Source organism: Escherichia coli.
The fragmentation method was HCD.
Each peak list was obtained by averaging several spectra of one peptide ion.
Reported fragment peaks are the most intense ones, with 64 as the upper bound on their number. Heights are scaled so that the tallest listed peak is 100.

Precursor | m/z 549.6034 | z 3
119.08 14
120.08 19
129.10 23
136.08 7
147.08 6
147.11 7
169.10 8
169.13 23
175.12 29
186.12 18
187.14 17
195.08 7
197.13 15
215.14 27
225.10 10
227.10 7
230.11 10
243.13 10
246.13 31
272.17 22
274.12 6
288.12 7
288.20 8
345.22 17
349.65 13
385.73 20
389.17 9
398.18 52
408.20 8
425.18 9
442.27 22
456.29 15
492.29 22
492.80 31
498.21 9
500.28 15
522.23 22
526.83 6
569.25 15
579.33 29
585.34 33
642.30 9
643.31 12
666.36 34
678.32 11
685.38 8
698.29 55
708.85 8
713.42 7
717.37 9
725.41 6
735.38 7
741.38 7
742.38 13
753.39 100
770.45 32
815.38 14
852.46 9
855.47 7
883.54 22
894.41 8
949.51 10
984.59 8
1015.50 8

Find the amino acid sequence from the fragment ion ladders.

Precursor m/z 549.6034, charge 3+, neutral mass 1645.788 Da.

Series: y; read from: C-terminus; start: water plus a proton (19.018):
y1 175.12: +156.10 = R
y3 345.22: +170.10 = a gap consistent with A + V, or G + L/I
y4 492.29: +147.07 = F
y5 579.33: +87.04 = S
y6 666.36: +87.03 = S
y7 753.39: +87.03 = S
y8 852.46: +99.07 = V
y9 949.51: +97.05 = P
Remainder from the last y ion to MH+: 697.29 = an unassigned stretch

b fragments, read from the N-terminus, starting with one proton (1.007):
b2 274.12: +273.11 = a gap consistent with S + W
b4 498.21: +224.09 = a gap consistent with H + S
b5 569.25: +71.04 = A
b6 698.29: +129.04 = E
b8 894.41: +196.12 = a gap consistent with P + V

Combined: (273.11 Da)(224.09 Da)AEPVSSSF(170.10 Da)R. These steps give only the mass of each gap.

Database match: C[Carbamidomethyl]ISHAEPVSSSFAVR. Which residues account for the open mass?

- C[Carbamidomethyl]I: calculated 273.115, observed 273.11
- SH: calculated 224.091, observed 224.09
- AV: calculated 170.106, observed 170.10
Calculated mass 1645.788 Da; observed 1645.788 Da.

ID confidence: 0.99
Fragment matches:
120.08	imm(F)
169.13	internal-PV-CO
175.12	y1
197.13	internal-PV
225.10	internal-SH
227.10	internal-EP
246.13	a2
274.12	b2
345.22	y3
349.65	b6²⁺
389.17	b7-H2O²⁺
398.18	b7²⁺
425.18	internal-SHAE
492.29	y4
498.21	b4
569.25	b5
579.33	y5
666.36	y6
698.29	b6
735.38	y7-H2O
753.39	y7
852.46	y8
894.41	b8
949.51	y9